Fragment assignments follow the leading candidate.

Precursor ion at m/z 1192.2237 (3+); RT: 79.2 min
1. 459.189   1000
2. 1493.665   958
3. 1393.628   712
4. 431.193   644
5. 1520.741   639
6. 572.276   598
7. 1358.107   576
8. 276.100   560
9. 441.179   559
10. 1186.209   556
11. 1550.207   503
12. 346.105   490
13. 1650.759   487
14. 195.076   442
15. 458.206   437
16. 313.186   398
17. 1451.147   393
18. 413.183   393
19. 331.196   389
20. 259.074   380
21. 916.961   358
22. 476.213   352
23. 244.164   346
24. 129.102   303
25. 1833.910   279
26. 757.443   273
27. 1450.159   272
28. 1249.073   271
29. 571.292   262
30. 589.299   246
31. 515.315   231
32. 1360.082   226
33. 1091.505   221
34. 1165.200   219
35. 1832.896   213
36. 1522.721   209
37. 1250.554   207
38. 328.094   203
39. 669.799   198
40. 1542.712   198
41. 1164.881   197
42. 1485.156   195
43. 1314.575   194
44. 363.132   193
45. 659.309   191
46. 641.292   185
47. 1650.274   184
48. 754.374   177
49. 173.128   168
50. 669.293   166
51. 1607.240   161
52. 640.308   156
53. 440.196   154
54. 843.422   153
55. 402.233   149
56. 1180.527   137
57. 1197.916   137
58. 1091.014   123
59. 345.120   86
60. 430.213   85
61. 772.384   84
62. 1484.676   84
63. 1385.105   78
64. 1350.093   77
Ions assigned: 244.164 = y2 +PK | 331.196 = y3 +S | 402.233 = y4 +A | 515.315 = y5 +L | 757.443 = y7 +LE | 1520.741 = y14 | 1832.896 = y17 +PSK | 916.961 = y17^2 | 1091.014 = y20^2 +C(cam)ST | 1249.073 = y23^2 +NSD | 1314.575 = y24^2 +M | 1358.107 = y25^2 +S | 1393.628 = y26^2 +A | 1450.159 = y27^2 +L | 1493.665 = y28^2 +S | 1550.207 = y29^2 +I | 1650.274 = y31^2 +SI | 276.100 = b2 +QM(ox) | 363.132 = b3 +S | 476.213 = b4 +I | 589.299 = b5 +I | 129.102 = y1-H2O | 313.186 = y3-H2O | 1385.105 = y26-NH3^2 | 1484.676 = y28-H2O^2 | 1485.156 = y28-NH3^2 | 259.074 = b2-NH3 | 345.120 = b3-H2O | 346.105 = b3-NH3 | 458.206 = b4-H2O | 459.189 = b4-NH3 | 571.292 = b5-H2O | 572.276 = b5-NH3 | 659.309 = b6-NH3 | 772.384 = b7-NH3 | 843.422 = b8-NH3 | 1186.209 = parent-H2O^3 | 1833.910 = y17 M+1
Plausible peptides:
1. QM(ox)SIISLASMNSDC(cam)STPSKPTSESFDLELASPK, near certain
Chemical formula: C149H244N38O57S3 | Calculated monoisotopic mass: 3573.6525 Da | Error: -0.9 ppm | Explained intensity: 68% | Backbone bonds with an ion: 17 of 32 | Source protein: Dedicator of cytokinesis protein 2 (DOCK2, Q92608) | Residues: 1642-1674 | Organism: Homo sapiens | Neutral mass: 3573.649 Da | Residues the ladder does not order: Q1-M2, N11-D13, C14-T16, P17-K19, P20-D26, L27-E28, P32-K33

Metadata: The sample was obtained from Homo sapiens. Experimental condition: extract: whole proteome; method: triplex SILAC (light/medium/heavy), basic reversed-phase fractionation, Q Exactive; silac mix: light lenalidomide 1 uM, medium lenalidomide 10 uM, heavy DMSO; fraction: 16. Protein digestion was performed with trypsin. Fragmentation was carried out by HCD.